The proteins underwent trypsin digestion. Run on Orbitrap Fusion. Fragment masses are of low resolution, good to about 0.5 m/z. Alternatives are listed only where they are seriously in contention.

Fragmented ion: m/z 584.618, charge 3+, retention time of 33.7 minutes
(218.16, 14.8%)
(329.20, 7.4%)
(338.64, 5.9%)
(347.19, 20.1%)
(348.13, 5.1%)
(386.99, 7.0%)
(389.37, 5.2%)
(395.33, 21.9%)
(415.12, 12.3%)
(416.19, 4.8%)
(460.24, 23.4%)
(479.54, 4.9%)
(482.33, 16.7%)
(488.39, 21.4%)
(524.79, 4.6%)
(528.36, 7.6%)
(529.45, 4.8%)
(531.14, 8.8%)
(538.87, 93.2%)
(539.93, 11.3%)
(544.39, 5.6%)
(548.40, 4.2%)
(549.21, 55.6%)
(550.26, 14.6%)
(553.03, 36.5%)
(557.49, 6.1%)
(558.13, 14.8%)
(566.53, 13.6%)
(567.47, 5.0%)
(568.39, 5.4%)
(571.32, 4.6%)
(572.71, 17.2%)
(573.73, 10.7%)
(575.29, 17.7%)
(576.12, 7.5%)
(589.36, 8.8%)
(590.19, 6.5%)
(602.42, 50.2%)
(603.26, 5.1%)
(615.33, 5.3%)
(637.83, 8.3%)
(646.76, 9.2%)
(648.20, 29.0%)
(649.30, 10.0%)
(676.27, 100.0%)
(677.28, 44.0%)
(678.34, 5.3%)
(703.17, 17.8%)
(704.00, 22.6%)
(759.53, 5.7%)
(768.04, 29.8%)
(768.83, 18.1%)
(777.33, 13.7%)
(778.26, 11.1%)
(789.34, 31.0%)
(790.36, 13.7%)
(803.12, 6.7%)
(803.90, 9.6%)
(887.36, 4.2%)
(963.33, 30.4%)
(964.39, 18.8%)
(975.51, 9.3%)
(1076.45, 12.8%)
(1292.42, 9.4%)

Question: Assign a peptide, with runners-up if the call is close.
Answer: SEQGFVEGEISELEAK [99%]

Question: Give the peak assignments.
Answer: 218.16 [y2], 329.20 [y3-18], 338.64 [y6(2+)], 347.19 [y3], 395.33 [y7(2+)], 460.24 [y4], 482.33 [b9(2+)], 488.39 [y9(2+)], 531.14 [b5-18], 538.87 [b10(2+)], 549.21 [b5], 550.26 [b5 M+1], 553.03 [y10(2+)], 571.32 [y5-18], 589.36 [y5], 602.42 [y11(2+)], 637.83 [b12-18(2+)], 646.76 [b12(2+)], 648.20 [b6], 649.30 [b6 M+1], 676.27 [y6], 677.28 [y6 M+1], 703.17 [b13(2+)], 768.04 [b14(2+)], 777.33 [b7], 789.34 [y7], 790.36 [y7 M+1], 963.33 [b9], 964.39 [b9 M+1], 975.51 [y9], 1076.45 [b10], 1292.42 [b12]

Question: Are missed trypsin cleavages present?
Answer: Missed cleavages: none.

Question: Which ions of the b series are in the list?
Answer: b5, b6, b7, b9, b10, b12, b13 and b14.

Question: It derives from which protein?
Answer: Transcription elongation factor GreA (greA, A0AAC9QTA2), residues 58 to 73.